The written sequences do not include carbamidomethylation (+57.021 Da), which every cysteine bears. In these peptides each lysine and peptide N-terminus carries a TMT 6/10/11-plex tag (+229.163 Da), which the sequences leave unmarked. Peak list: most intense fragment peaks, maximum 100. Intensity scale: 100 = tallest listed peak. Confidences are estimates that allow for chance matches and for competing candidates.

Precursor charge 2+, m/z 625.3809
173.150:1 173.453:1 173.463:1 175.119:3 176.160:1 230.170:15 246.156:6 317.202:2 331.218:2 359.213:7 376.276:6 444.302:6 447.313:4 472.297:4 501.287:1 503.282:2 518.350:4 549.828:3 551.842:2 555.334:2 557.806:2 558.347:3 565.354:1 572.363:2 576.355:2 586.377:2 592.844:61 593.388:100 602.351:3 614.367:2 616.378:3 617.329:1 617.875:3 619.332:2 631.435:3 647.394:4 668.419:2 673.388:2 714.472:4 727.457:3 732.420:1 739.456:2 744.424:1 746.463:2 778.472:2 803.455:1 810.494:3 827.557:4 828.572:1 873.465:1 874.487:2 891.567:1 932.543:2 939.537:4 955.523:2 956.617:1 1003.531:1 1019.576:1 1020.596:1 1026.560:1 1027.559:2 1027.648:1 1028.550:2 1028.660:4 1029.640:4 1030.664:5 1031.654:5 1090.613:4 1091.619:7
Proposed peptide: EIM[+15.9949]LAAK, probability 90%
PTMs: oxidation on M3
Molecular formula: C50[13C]8H102N10[15N]2O15S
Calculated mass: 1248.7517 Da
Precursor mass error: -3.6 ppm
Explained intensity: 52%
Backbone bonds with an ion: 6 of 6
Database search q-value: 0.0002
Assignments:
  376.276 y1
  447.313 y2
  518.350 y3
  631.435 y4
  778.472 y5
  359.213 b1
  472.297 b2
  619.332 b3
  732.420 b4
  803.455 b5
  874.487 b6
  714.472 y5-CH4SO
  827.557 y6-CH4SO
  555.334 b3-CH4SO
  668.419 b4-CH4SO
  739.456 b5-CH4SO
  810.494 b6-CH4SO
  331.218 a1
  444.302 a2
  593.388 parent-CH4SO++
  616.378 parent-H2O++
  230.170 cleaved tag

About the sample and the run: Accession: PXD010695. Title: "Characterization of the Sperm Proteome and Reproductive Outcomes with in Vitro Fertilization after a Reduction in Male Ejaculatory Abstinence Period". Species of origin: Homo sapiens. Conditions of this sample: material: sperm from semen; clinical group: normal. Cleaved with trypsin. Instrument = Orbitrap Fusion; fragmentation = HCD.